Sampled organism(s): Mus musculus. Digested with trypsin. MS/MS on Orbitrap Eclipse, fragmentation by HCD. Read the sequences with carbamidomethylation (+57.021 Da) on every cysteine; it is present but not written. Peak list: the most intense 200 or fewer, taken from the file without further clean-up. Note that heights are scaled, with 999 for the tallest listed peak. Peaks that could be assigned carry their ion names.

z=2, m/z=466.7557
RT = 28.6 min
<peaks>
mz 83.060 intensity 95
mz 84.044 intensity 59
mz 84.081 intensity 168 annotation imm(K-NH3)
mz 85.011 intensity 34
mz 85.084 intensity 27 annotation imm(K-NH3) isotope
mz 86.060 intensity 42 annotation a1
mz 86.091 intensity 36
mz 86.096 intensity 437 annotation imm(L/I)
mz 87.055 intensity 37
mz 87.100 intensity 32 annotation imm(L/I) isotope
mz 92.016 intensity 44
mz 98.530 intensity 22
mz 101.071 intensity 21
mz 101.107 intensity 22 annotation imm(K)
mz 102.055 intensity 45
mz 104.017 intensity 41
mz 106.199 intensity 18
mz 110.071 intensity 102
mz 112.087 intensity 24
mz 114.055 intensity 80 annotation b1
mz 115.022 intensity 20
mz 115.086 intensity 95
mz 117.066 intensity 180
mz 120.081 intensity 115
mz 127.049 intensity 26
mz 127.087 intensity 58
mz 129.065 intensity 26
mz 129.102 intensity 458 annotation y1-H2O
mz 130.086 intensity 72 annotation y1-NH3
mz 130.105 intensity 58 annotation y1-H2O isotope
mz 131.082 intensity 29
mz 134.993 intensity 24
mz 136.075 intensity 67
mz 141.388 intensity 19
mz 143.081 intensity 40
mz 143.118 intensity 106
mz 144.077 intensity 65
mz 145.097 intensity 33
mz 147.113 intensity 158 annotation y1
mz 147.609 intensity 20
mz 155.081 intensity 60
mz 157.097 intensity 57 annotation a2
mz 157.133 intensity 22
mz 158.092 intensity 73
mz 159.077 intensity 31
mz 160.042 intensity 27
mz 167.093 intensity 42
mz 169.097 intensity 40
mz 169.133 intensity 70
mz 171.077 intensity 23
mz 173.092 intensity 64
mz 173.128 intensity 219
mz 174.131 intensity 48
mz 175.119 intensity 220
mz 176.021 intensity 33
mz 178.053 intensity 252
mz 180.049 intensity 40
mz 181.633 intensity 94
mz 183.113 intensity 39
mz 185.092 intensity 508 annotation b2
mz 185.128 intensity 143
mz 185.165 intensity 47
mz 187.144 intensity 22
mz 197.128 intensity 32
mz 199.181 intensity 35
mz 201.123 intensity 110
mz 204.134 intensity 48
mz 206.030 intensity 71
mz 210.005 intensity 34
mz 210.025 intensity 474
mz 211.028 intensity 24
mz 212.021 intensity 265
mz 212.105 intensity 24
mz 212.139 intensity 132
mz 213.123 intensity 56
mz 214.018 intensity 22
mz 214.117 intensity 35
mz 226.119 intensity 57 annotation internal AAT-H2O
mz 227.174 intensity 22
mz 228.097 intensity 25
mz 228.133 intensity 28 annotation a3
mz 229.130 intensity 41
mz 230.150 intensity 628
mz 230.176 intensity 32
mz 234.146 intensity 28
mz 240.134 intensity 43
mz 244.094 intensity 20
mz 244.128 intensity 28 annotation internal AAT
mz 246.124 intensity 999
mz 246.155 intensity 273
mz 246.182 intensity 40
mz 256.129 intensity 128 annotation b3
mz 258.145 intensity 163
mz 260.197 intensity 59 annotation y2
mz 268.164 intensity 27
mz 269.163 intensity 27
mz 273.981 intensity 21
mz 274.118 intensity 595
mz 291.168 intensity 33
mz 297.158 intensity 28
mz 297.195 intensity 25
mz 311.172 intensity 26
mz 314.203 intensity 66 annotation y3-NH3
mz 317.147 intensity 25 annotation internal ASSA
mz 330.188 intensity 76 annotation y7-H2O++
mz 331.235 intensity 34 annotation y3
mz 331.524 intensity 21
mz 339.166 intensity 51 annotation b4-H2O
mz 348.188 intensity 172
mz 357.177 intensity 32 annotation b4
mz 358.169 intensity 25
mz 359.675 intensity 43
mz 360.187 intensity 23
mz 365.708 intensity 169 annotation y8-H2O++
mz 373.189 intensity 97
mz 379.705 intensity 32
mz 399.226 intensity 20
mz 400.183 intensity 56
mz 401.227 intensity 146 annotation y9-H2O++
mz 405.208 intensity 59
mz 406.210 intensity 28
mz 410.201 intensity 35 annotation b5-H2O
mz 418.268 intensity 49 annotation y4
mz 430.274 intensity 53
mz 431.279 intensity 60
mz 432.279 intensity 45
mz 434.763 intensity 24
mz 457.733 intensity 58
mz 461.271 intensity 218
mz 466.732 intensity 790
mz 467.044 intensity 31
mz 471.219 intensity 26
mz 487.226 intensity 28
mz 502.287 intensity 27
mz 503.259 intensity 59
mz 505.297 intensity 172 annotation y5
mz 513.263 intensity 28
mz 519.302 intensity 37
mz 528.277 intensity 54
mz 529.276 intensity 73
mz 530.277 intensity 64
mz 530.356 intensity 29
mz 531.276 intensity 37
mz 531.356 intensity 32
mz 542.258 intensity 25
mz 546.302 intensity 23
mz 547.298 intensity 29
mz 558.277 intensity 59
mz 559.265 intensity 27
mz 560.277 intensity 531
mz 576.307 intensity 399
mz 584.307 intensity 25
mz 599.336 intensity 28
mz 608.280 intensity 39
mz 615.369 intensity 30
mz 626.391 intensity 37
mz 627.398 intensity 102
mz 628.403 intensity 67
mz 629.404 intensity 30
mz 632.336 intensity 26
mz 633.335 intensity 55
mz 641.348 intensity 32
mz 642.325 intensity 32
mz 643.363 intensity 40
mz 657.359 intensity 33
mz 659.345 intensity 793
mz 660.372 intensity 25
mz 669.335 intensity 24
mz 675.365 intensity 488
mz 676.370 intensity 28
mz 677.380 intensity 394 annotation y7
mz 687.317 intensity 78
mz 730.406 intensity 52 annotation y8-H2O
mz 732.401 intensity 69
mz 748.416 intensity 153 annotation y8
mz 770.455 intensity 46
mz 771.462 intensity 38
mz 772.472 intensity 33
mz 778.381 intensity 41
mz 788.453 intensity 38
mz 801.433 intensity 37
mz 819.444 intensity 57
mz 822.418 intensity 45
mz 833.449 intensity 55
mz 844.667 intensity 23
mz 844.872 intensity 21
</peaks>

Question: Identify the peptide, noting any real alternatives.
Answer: [Acetyl]-AAATASSALK (99%)